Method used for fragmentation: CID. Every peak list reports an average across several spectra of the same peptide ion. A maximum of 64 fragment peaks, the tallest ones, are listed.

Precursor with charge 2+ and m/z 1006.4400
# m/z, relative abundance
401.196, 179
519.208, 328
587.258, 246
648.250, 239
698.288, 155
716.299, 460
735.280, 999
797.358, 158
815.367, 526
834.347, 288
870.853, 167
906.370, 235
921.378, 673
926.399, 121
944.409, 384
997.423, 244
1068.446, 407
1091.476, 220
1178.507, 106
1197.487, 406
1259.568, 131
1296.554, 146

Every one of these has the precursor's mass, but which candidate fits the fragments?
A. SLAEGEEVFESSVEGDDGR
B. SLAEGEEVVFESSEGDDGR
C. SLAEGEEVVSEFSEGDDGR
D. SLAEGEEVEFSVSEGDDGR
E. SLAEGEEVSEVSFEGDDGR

D = SLAEGEEVEFSVSEGDDGR. The b and y ions that match come to 14 for A, 11 for B, 11 for C, 17 for D and 10 for E.

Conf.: near certain
Peaks accounted for: b4 401.196; y5 519.208; b6 587.258; y6 648.250; b7-H2O 698.288; b7 716.299; y7 735.280; b8-H2O 797.358; b8 815.367; y8 834.347; y16++ 870.853; y17++ 906.370; y9 921.378; b9-H2O 926.399; b9 944.409; parent-H2O++ 997.423; y10 1068.446; b10 1091.476; b11 1178.507; y11 1197.487; b12-H2O 1259.568; y12 1296.554